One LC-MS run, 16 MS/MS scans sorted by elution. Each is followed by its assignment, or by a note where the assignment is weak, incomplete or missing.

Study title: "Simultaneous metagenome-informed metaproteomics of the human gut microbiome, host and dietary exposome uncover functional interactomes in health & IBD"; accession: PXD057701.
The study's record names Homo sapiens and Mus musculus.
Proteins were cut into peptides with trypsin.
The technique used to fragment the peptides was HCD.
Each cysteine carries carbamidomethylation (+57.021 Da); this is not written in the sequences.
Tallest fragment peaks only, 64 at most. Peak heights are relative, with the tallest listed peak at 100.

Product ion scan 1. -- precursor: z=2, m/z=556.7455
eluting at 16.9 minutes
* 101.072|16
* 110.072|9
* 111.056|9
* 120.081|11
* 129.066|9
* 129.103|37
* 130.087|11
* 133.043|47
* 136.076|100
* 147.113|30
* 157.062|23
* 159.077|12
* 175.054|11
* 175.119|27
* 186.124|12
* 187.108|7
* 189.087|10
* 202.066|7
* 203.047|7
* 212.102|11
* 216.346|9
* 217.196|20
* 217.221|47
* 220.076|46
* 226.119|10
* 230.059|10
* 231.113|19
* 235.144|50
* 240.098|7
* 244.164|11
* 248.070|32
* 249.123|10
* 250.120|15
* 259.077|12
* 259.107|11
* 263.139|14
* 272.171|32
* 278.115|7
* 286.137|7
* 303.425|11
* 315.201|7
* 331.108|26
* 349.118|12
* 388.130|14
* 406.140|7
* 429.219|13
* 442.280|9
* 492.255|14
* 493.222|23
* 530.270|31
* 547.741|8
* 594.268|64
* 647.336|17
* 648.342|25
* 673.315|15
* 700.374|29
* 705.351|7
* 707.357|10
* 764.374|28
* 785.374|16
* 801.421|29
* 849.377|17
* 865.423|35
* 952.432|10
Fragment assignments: 175.119 [y1], 493.222 [y4], 594.268 [y5], 707.357 [y6], 764.374 [y7], 865.423 [y8], 248.070 [b2], 349.118 [b3], 406.140 [b4], 429.219 [y4-CH4SO], 530.270 [y5-CH4SO], 700.374 [y7-CH4SO], 801.421 [y8-CH4SO], 230.059 [b2-H2O], 331.108 [b3-H2O], 388.130 [b4-H2O], 133.043 [a1], 220.076 [a2], 547.741 [p-H2O²⁺]
ID: CSTGITGM[Oxidation]NR
Certainty: near certain
Also possible: none in contention

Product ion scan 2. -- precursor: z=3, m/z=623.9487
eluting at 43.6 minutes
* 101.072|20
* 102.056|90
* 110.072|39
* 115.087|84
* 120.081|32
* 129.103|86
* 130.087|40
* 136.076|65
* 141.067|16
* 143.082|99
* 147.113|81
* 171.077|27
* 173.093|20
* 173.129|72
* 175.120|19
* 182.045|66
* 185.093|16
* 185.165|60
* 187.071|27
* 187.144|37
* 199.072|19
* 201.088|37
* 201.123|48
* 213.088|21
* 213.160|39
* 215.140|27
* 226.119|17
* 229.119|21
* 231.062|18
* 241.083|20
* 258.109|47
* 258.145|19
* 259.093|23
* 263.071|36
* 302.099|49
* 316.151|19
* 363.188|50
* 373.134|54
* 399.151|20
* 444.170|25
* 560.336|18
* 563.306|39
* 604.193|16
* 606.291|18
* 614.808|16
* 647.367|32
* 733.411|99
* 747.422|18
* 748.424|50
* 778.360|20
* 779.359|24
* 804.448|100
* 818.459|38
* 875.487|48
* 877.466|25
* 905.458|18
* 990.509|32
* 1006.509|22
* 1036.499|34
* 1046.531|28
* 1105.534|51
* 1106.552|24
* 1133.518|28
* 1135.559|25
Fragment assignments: 147.113 [y1], 560.336 [y5], 647.367 [y6], 748.424 [y7], 877.466 [y8], 1006.509 [y9], 1135.559 [y10], 263.071 [b2], 129.103 [y1-H2O], 130.087 [y1-NH3], 199.072 [b2-CH4SO], 604.193 [b5-H2O], 102.056 [imm E]
ID: DM[Oxidation]EETIEEETSGDLKK
Certainty: very likely
Also possible: none in contention

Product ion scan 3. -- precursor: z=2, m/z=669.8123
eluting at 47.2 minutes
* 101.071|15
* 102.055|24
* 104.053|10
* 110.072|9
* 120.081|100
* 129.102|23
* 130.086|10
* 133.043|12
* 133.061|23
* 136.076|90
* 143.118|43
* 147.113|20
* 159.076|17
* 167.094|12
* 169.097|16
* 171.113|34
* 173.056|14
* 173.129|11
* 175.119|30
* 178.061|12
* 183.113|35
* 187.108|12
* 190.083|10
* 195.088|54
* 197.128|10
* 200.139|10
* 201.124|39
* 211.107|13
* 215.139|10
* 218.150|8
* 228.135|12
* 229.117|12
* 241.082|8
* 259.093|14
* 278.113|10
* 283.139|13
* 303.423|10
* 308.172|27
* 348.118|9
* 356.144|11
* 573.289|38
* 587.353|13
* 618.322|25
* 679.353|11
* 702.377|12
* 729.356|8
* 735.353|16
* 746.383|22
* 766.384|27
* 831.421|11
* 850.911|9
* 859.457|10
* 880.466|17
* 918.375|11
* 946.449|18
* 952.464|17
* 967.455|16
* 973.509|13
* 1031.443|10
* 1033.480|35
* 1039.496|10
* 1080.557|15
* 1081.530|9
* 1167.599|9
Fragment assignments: 175.119 [y1], 918.375 [y6], 1031.443 [y7], 195.088 [b2], 308.172 [b3], 967.455 [y7-CH4SO], 167.094 [a2], 104.053 [imm M], 110.072 [imm H], 133.043 [imm C(cam)], 136.076 [imm Y]
ID: GHLLYM[Oxidation]LCCR
Certainty: very likely
Also possible: none in contention

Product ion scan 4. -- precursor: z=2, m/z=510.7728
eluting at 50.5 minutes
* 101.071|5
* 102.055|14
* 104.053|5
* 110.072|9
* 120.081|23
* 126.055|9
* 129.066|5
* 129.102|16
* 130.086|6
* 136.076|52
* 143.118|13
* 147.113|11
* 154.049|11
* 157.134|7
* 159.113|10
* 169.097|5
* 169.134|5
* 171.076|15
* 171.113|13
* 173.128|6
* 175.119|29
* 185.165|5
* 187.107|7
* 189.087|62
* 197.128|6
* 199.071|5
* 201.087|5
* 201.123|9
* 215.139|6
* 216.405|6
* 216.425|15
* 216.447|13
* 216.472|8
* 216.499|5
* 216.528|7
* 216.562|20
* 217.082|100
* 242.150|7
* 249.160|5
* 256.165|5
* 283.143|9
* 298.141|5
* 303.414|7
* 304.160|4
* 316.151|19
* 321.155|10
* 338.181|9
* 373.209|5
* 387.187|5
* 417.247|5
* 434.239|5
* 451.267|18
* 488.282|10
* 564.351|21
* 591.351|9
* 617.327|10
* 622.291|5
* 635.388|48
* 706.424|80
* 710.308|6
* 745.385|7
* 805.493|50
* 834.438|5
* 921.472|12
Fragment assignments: 147.113 [y1], 591.351 [y5], 834.438 [y7], 921.472 [y8], 187.107 [b2], 316.151 [b3], 129.102 [y1-H2O], 130.086 [y1-NH3], 169.097 [b2-H2O], 298.141 [b3-H2O], 159.113 [a2], 102.055 [imm E], 120.081 [imm F]
ID: VSENPFSIK
Certainty: likely
Also possible: none in contention

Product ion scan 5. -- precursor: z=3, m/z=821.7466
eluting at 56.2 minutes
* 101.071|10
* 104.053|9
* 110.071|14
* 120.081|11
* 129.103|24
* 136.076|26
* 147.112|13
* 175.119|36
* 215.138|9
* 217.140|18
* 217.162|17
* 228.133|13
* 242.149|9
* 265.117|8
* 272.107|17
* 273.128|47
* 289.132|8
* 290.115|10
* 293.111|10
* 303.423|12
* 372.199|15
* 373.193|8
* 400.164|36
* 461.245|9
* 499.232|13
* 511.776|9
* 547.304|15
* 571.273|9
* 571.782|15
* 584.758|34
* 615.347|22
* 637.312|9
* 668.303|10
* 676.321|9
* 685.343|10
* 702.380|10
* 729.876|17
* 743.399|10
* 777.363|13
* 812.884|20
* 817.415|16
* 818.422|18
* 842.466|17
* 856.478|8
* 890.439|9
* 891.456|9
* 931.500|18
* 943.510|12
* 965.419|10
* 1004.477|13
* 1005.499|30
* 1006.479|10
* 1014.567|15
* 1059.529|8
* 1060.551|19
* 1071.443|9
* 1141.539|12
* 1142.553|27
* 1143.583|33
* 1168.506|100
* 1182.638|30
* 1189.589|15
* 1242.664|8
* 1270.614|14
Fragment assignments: 175.119 [y1], 668.303 [y5], 1168.506 [y10], 584.758 [y10²⁺], 842.466 [b8], 1182.638 [b12], 511.776 [b10-H2O²⁺], 547.304 [b11-H2O²⁺], 104.053 [imm M], 136.076 [imm Y]
ID: KTPIETTAPTAAIPGTNMYNTDR
Certainty: very likely
Also possible: none in contention

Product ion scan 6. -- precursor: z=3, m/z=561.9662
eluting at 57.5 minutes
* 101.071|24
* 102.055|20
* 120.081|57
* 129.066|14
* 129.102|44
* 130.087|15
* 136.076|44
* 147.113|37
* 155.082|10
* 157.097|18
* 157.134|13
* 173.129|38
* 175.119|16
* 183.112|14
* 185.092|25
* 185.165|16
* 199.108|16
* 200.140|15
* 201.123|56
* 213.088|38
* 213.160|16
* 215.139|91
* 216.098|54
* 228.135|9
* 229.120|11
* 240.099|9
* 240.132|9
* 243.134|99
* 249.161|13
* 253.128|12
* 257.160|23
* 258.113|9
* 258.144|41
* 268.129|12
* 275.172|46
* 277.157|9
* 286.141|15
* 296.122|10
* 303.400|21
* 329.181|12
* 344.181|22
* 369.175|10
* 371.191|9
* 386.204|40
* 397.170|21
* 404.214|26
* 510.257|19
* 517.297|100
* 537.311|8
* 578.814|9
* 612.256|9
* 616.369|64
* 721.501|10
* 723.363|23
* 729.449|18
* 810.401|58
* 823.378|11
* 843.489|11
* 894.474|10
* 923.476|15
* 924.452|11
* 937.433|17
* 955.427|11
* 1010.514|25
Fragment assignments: 147.113 [y1], 275.172 [y2], 404.214 [y3], 517.297 [y4], 616.369 [y5], 729.449 [y6], 843.489 [y7], 578.814 [y10²⁺], 243.134 [b2], 344.181 [b3], 955.427 [b9], 129.102 [y1-H2O], 130.087 [y1-NH3], 257.160 [y2-H2O], 258.144 [y2-NH3], 386.204 [y3-H2O], 510.257 [b5-H2O], 823.378 [b8-H2O], 937.433 [b9-H2O], 215.139 [a2], 157.097 [int PS-CO], 185.092 [int PS], 185.165 [int LV-CO], 199.108 [int TP], 200.140 [int NL-CO], 213.088 [int PD], 213.160 [int LV], 216.098 [int TN], 228.135 [int NL], 268.129 [int TPS-H2O], 286.141 [int TPS], 329.181 [int TNL], 371.191 [int LEQ], 397.170 [int PSPD], 101.071 [imm Q], 102.055 [imm E]
ID: LETPSPDTNLVLEQK
Certainty: near certain
Also possible: none in contention

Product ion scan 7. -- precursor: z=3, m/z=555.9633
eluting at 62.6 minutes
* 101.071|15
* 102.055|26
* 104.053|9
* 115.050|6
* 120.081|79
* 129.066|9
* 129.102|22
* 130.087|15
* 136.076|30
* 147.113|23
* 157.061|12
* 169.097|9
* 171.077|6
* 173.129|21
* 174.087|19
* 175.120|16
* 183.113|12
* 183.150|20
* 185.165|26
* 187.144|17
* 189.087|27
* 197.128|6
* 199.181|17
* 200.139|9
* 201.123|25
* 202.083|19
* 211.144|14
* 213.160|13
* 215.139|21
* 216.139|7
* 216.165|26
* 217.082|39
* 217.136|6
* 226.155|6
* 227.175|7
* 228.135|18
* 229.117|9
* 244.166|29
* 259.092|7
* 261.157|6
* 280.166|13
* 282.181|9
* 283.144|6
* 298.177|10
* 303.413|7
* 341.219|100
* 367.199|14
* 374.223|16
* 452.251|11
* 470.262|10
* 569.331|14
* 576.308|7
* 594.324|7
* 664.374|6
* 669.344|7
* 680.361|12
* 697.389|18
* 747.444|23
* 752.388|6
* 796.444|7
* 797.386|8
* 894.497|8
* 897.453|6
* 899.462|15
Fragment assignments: 147.113 [y1], 244.166 [y2], 341.219 [y3], 470.262 [y4], 569.331 [y5], 697.389 [y6], 202.083 [b2], 129.102 [y1-H2O], 130.087 [y1-NH3], 226.155 [y2-H2O], 452.251 [y4-H2O], 680.361 [y6-NH3], 594.324 [b6-H2O], 174.087 [a2], 280.166 [int SPL-H2O], 298.177 [int SPL], 669.344 [int PLSIEE], 101.071 [imm Q], 102.055 [imm E]
ID: NSPLSIEEVQVEPPK
Certainty: near certain
Also possible: none in contention

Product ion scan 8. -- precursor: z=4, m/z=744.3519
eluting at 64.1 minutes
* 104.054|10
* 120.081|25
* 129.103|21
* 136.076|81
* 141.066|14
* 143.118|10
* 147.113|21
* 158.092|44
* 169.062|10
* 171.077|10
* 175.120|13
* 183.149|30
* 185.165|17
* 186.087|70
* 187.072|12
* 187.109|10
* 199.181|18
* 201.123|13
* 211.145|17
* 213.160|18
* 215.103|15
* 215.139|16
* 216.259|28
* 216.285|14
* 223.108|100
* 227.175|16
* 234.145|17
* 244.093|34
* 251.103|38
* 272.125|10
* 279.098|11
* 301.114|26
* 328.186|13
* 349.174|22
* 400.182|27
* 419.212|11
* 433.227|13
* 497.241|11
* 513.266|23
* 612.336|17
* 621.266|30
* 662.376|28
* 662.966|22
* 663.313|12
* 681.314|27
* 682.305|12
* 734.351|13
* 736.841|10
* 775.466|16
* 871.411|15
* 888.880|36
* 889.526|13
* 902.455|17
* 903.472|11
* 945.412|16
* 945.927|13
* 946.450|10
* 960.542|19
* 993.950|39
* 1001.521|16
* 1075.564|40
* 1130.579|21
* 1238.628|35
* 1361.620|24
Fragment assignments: 147.113 [y1], 621.266 [y6], 734.351 [y7], 871.411 [y8], 1361.620 [y12], 681.314 [y12²⁺], 888.880 [y16²⁺], 945.412 [y17²⁺], 993.950 [y18²⁺], 662.966 [y18³⁺], 186.087 [b2], 301.114 [b3], 400.182 [b4], 513.266 [b5], 612.336 [b6], 129.103 [y1-H2O], 169.062 [b2-NH3], 1238.628 [b13-NH3], 158.092 [a2], 183.149 [int PL-CO], 185.165 [int VL-CO], 187.072 [int AD], 187.109 [int VS], 211.145 [int PL], 213.160 [int VL], 215.103 [int DV], 328.186 [int DVL], 136.076 [imm Y]
ID: NADVLVSTTSPLGNDEPYTEHIGACGEK
Certainty: very likely
Also possible: none in contention

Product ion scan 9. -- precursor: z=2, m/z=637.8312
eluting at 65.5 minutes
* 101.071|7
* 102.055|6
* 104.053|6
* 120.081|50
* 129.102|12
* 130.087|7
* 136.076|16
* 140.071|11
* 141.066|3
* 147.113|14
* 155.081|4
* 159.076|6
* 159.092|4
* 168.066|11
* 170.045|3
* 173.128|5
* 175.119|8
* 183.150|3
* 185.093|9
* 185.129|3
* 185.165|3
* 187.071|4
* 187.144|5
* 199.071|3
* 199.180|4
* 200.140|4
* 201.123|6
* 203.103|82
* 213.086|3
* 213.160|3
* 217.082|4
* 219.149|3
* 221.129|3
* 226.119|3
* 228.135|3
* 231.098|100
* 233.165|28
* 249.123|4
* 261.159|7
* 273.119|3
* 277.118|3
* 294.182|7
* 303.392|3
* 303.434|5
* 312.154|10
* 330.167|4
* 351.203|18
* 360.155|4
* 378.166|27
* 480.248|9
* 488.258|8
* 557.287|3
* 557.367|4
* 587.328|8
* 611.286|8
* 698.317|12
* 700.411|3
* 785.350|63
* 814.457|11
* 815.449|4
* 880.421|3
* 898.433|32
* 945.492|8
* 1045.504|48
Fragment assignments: 175.119 [y1], 488.258 [y4], 587.328 [y5], 700.411 [y6], 814.457 [y7], 945.492 [y8], 217.082 [b2], 330.167 [b3], 199.071 [b2-H2O], 312.154 [b3-H2O], 898.433 [b8-NH3], 101.071 [imm Q], 104.053 [imm M]
ID: DTLMNLVQANR
Certainty: very likely
Also possible: none in contention
Further peaks fit a co-eluting peptide: TEFISSMEGFK (2+), giving 147.113 [y1], 231.098 [b2], 294.182 [y2], 351.203 [y3], 378.166 [b3], 480.248 [y4], 611.286 [y5], 698.317 [y6], 785.350 [y7], 1045.504 [y9]

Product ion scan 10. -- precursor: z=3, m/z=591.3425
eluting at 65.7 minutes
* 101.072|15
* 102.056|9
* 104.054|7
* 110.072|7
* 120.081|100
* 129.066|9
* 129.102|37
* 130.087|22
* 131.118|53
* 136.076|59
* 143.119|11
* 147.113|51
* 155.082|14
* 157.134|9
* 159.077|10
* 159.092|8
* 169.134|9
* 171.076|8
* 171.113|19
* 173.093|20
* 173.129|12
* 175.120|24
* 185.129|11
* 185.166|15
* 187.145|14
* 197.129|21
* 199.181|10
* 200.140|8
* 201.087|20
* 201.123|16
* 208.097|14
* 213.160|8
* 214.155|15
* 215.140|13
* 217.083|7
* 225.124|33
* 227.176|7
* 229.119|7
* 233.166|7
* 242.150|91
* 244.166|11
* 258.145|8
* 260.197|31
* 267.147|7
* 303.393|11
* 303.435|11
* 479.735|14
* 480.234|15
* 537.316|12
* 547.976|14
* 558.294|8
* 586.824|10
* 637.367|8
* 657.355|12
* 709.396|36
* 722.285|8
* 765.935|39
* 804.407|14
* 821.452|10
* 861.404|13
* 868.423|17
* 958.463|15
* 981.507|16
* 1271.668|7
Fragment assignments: 147.113 [y1], 260.197 [y2], 637.367 [y11²⁺], 709.396 [y13²⁺], 765.935 [y14²⁺], 242.150 [b2], 129.102 [y1-H2O], 130.087 [y1-NH3], 821.452 [y15-NH3²⁺], 225.124 [b2-NH3], 214.155 [a2], 258.145 [int IGS], 101.072 [imm Q], 102.056 [imm E], 120.081 [imm F]
ID: IQIGSTFEGRPINVLK
Certainty: very likely
Also possible: none in contention

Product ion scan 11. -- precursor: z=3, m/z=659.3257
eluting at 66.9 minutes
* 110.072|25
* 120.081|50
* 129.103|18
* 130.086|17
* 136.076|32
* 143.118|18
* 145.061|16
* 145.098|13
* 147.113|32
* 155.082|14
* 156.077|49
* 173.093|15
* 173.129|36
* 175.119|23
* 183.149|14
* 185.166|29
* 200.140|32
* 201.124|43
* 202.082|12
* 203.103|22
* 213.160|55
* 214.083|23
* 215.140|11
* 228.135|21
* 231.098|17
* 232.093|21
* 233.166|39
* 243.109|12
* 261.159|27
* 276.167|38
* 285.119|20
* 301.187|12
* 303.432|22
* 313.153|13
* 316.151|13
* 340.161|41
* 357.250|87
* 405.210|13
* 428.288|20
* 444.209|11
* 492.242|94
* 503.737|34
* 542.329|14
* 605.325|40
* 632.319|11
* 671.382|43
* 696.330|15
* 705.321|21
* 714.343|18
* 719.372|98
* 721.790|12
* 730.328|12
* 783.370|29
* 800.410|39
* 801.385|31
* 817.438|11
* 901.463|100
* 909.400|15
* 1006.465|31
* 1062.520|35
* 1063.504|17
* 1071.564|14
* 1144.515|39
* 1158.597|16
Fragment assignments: 175.119 [y1], 276.167 [y2], 405.210 [y3], 492.242 [y4], 605.325 [y5], 719.372 [y6], 1062.520 [y9], 155.082 [b2], 313.153 [b4], 714.343 [b9], 801.385 [b10], 1144.515 [b13], 696.330 [b9-H2O], 783.370 [b10-H2O], 202.082 [int SGG], 214.083 [int SSG-H2O], 228.135 [int GGL], 232.093 [int SSG], 316.151 [int SID], 444.209 [int NLSE]
ID: GPGTSSGGLSIDDINLSETR
Certainty: near certain
Also possible: none in contention

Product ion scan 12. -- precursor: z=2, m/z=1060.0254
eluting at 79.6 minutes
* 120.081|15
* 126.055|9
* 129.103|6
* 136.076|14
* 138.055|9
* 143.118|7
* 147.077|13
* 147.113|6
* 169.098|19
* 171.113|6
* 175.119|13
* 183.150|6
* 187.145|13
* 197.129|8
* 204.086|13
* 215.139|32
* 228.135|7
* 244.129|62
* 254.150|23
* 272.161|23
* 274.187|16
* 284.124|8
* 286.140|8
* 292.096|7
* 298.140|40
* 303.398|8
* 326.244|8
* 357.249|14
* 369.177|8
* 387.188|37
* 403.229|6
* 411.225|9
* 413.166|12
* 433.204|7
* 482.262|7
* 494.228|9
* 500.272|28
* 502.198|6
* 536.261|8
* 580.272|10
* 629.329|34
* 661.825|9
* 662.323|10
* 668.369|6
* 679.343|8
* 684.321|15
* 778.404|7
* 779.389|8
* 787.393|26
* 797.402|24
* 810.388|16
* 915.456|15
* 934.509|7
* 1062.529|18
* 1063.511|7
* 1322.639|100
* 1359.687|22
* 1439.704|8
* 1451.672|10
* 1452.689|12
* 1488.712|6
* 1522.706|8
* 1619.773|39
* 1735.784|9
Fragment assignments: 175.119 [y1], 274.187 [y2], 403.229 [y3], 629.329 [y5], 787.393 [y7], 915.456 [y8], 1062.529 [y9], 1322.639 [y11], 661.825 [y11²⁺], 1451.672 [y12], 1522.706 [y13], 1619.773 [y14], 810.388 [y14²⁺], 215.139 [b2], 272.161 [b3], 500.272 [b5], 668.369 [b7], 797.402 [b8], 197.129 [b2-H2O], 254.150 [b3-H2O], 482.262 [b5-H2O], 779.389 [b8-H2O], 187.145 [a2], 143.118 [int GL-CO], 169.098 [int PA], 171.113 [int GL], 284.124 [int DPA], 286.140 [int GLD], 298.140 [int PAE], 387.188 [int TGLD], 413.166 [int DPAE], 120.081 [imm F], 136.076 [imm Y], 662.323 [y11²⁺ isotope]
ID: ITGLDPAEPYFQGTPEEVR
Certainty: very likely
Also possible: none in contention

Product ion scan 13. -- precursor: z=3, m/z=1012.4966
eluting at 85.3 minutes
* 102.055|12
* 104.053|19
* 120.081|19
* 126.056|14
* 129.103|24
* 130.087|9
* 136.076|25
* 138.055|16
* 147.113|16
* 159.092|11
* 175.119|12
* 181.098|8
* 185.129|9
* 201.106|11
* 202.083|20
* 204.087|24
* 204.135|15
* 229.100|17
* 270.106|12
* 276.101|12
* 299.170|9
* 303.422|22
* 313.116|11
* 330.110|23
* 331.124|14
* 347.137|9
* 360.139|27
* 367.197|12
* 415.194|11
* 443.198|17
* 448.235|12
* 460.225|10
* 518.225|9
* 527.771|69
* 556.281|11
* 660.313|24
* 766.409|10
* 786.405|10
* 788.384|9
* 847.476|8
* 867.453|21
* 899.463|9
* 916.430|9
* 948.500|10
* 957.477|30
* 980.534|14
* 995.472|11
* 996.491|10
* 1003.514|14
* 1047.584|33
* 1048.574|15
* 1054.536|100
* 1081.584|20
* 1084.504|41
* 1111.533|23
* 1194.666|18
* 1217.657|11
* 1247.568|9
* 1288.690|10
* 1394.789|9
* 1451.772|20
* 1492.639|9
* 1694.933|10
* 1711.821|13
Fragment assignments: 175.119 [y1], 448.235 [y3], 660.313 [y5], 957.477 [y8], 1054.536 [y9], 527.771 [y9²⁺], 1711.821 [y16], 229.100 [b2], 360.139 [b3], 788.384 [b14-H2O²⁺], 201.106 [a2], 270.106 [int PGD], 104.053 [imm M], 136.076 [imm Y], 159.092 [imm W]
ID: MPMWSSYTVLKPGDTSSLPPTVPDCLR
Certainty: very likely
Also possible: none in contention

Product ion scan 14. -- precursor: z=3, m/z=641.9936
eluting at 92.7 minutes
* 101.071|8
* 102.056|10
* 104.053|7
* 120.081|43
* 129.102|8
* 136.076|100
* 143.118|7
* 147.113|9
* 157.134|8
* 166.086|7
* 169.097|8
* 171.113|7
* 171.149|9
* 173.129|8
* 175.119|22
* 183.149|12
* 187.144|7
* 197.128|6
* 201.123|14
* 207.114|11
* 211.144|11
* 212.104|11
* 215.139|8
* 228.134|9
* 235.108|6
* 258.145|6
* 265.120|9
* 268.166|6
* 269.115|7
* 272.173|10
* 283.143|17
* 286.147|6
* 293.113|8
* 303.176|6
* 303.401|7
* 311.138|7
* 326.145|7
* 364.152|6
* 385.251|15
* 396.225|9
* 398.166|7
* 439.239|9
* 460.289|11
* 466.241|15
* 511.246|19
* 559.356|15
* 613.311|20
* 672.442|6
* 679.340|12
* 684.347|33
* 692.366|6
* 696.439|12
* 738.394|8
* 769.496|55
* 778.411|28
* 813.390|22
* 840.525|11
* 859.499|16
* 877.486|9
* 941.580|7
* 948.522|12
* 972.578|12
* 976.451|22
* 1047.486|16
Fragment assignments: 175.119 [y1], 303.176 [y2], 466.241 [y3], 613.311 [y4], 684.347 [y5], 813.390 [y6], 976.451 [y7], 1047.486 [y8], 398.166 [b4], 511.246 [b5], 679.340 [b7], 778.411 [b8], 877.486 [b9], 948.522 [b10], 286.147 [y2-NH3], 143.118 [int AV-CO], 169.097 [int PA], 171.113 [int AV], 183.149 [int LP-CO], 207.114 [int AY-CO], 211.144 [int LP], 235.108 [int AY], 265.120 [int YE-CO], 268.166 [int PAV], 283.143 [int PGQ], 293.113 [int YE], 311.138 [int FY], 364.152 [int AYE], 396.225 [int PGQL], 101.071 [imm Q], 102.056 [imm E], 120.081 [imm F], 136.076 [imm Y]
ID: DPGQLPAVVAYEAFYQR
Certainty: near certain
Also possible: none in contention

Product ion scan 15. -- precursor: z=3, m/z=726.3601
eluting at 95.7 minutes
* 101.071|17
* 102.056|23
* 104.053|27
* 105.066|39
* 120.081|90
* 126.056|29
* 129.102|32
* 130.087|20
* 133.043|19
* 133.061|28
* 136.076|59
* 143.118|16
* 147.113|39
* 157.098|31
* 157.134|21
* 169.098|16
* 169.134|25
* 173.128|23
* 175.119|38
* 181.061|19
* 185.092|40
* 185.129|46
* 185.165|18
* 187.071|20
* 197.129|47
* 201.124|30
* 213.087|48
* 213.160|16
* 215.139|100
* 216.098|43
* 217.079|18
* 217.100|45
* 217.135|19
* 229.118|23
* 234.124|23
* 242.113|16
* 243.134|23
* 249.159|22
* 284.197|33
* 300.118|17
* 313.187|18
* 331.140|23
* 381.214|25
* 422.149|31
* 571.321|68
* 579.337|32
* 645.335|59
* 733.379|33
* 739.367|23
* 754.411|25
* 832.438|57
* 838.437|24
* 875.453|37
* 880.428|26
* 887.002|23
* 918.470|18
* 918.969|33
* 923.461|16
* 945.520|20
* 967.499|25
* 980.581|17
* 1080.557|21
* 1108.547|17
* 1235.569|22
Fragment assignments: 147.113 [y1], 733.379 [y6], 832.438 [y7], 945.520 [y8], 422.149 [b3], 129.102 [y1-H2O], 130.087 [y1-NH3], 234.124 [a2], 101.071 [imm Q], 102.056 [imm E], 104.053 [imm M], 120.081 [imm F], 133.043 [imm C(cam)]
ID: NFCLPAVSPDMIVEESLQK
Certainty: very likely
Also possible: none in contention

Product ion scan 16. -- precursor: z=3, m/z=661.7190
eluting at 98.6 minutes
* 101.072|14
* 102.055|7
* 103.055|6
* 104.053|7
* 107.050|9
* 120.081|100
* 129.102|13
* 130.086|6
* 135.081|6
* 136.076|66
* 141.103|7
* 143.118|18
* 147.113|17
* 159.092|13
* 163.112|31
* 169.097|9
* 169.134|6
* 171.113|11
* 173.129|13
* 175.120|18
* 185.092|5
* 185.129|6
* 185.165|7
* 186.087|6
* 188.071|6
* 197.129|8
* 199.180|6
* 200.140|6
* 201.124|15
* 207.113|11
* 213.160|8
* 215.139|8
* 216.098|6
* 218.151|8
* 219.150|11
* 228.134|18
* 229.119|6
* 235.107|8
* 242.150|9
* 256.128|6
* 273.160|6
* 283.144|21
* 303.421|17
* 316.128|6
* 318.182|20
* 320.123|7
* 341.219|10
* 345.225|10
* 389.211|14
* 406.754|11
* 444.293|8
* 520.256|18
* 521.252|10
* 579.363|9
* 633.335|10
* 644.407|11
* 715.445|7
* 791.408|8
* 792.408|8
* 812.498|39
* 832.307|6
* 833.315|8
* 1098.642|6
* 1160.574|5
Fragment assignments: 175.120 [y1], 345.225 [y3], 444.293 [y4], 644.407 [y6], 715.445 [y7], 812.498 [y8], 406.754 [y8²⁺], 171.113 [b2], 318.182 [b3], 143.118 [a2], 256.128 [int PAS], 341.219 [int VQL], 101.072 [imm Q], 120.081 [imm F]
ID: GLFVQLVQANTPASLVGLR
Certainty: near certain
Also possible: none in contention